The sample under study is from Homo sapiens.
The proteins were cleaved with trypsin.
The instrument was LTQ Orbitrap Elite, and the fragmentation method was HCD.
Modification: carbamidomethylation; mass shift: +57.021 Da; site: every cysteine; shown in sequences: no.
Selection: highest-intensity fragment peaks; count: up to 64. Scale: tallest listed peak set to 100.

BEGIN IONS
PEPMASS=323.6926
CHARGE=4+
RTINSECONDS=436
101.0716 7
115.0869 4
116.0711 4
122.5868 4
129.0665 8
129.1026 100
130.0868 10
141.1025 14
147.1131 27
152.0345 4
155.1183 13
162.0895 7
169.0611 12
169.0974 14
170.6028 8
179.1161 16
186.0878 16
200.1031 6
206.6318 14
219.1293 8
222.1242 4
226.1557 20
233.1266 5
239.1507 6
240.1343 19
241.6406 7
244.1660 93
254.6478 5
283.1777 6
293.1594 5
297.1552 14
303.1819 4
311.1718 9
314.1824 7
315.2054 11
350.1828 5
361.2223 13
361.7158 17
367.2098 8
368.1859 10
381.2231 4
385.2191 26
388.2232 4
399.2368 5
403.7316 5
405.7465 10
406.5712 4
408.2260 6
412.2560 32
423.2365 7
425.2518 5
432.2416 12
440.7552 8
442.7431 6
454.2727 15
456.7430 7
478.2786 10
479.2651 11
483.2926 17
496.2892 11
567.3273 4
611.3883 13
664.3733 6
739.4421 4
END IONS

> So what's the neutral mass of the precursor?
Take the m/z, subtract 1.00728, multiply what remains by 4, and you get 1290.741 Da.

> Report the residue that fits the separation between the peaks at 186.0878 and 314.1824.
With a residue mass of 128.0950, lysine (K) matches the gap of 128.0946.

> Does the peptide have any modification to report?
Nope.

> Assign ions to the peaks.
147.11 y1 +K | 244.17 y2 +P | 122.59 y2^2 | 315.21 y3 +A | 412.26 y4 +P | 206.63 y4^2 | 483.29 y5 +A | 611.39 y6 +K | 739.44 y7 +Q | 405.75 y8^2 +A | 454.27 y9^2 +P | 303.18 y9^3 | 186.09 b2 +GQ | 314.18 b3 +K | 385.22 b4 +A | 241.64 b5^2 +P | 440.76 b9^2 | 129.10 y1-H2O | 130.09 y1-NH3 | 226.16 y2-H2O | 361.72 y7-NH3^2 | 169.06 b2-NH3 | 297.16 b3-NH3 | 367.21 b4-H2O | 233.13 b5-NH3^2 | 432.24 b9-NH3^2 | 141.10 internal-AP-CO | 169.10 internal-AP | 200.10 internal-AQ | 240.13 internal-APA | 399.24 internal-AQKA | 425.25 internal-QKAP | 496.29 internal-PAQKA | 101.07 Imm-Q

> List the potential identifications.
GQKAPAQKAPAPK 99%

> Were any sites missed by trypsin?
Number missed: 2, directly after K3 and K8.

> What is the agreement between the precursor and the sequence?
The theoretical value, m/z 323.6925, yields a relative error of +0.4 ppm.

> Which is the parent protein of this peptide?
Large ribosomal subunit protein eL14 (RPL14, P50914), residues 197 to 209.

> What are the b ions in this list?
b2, b3, b4, b5 and b9.